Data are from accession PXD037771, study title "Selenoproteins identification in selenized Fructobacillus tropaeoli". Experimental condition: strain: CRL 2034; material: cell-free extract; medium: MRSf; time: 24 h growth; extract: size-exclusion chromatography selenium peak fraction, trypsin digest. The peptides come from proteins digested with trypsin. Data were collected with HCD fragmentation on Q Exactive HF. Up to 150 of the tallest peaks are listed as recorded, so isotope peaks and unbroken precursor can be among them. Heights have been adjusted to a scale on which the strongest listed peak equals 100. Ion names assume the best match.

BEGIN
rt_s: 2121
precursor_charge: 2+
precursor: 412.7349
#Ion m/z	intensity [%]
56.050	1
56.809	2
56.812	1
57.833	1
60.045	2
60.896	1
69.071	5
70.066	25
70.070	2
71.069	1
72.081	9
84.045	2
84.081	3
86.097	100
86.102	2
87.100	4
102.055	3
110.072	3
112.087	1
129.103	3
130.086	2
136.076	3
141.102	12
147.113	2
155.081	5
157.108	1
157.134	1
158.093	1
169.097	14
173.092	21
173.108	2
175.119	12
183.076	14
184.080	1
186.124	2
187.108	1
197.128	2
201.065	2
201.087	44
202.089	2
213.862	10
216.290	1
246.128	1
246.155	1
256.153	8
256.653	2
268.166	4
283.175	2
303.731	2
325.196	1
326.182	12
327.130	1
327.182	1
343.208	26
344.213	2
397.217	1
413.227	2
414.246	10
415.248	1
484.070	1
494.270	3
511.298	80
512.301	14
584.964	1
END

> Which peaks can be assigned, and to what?
175.119 y1 +R
246.155 y2 +A
343.208 y3 +P
511.298 y5 +PA
256.153 y5^2
201.087 b2 +EA
157.108 y1-H2O
158.093 y1-NH3
325.196 y3-H2O
326.182 y3-NH3
397.217 y4-NH3
494.270 y5-NH3
183.076 b2-H2O
102.055 a1
173.092 a2
141.102 int(PA-CO)
169.097 int(PA)
70.066 Imm-P
84.045 Imm-E-H2O
86.097 Imm-L/I
112.087 Imm-R-NH3
71.069 Imm-P+i
87.100 Imm-L/I+i
184.080 b2-H2O+i
202.089 b2+i
256.653 y5^2+i
327.182 y3-NH3+i
344.213 y3+i
512.301 y5+i

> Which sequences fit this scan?
EAIPAPAR
Certainty: firm, 98%

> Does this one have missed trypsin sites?
No missed cleavages.

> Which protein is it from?
Ribosomal RNA small subunit methyltransferase H (rsmH, A0ABN9YL86), residues 190 to 197.

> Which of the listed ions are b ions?
b2.